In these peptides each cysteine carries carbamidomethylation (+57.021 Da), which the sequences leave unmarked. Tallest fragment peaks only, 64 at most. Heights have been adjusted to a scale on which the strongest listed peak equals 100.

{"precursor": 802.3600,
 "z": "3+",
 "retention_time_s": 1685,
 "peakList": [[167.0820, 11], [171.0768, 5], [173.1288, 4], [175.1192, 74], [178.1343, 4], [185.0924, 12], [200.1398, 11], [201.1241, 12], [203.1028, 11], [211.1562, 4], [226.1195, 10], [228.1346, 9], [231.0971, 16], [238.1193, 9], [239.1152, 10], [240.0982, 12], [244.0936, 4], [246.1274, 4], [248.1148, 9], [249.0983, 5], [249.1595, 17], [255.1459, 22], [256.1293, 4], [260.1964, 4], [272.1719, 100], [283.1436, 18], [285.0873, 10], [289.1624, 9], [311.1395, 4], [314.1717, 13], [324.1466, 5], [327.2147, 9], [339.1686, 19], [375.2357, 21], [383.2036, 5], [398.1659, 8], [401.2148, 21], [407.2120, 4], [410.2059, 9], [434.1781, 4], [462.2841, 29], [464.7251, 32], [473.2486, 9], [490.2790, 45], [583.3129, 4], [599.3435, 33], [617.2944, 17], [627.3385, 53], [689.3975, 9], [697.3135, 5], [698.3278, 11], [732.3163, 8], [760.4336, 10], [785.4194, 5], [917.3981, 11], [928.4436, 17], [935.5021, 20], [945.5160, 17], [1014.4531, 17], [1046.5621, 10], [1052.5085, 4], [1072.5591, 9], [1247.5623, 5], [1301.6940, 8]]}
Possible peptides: {"RVAYHWDFGDGSPGQDTDEPR": 0.99}
Mods: none; Molecular formula: C104H145N31O36; Theoretical neutral mass: 2404.0469 Da; Bond coverage: 13 of 20; Source protein: Polycystin-1 (PKD1, P98161); Residues whose order the peaks leave open: R1-A3, F8-D10, G11-S12, G14-Q15, T17-D18
Identified fragments: int(SP-H2O) (167.08); y1 (175.12); int(SP) (185.09); int(QD) (244.09); y2-NH3 (255.15); y2 (272.17); b5 2+ (314.17); int(HW) (324.15); b3 (327.21); y3-H2O (383.20); int(PGQD) (398.17); y3 (401.21); b6 2+ (407.21); a4 (462.28); b7 2+ (464.73); b4-NH3 (473.25); b4 (490.28); a5 (599.34); y5 (617.29); b5 (627.34); y6 (732.32); y8 (917.40); b7 (928.44); y9 (1014.45); b10 (1247.56)

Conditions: Sample from Homo sapiens. Sample details: material: urinary exosomes. Protease used: trypsin. How were the ions fragmented? By HCD.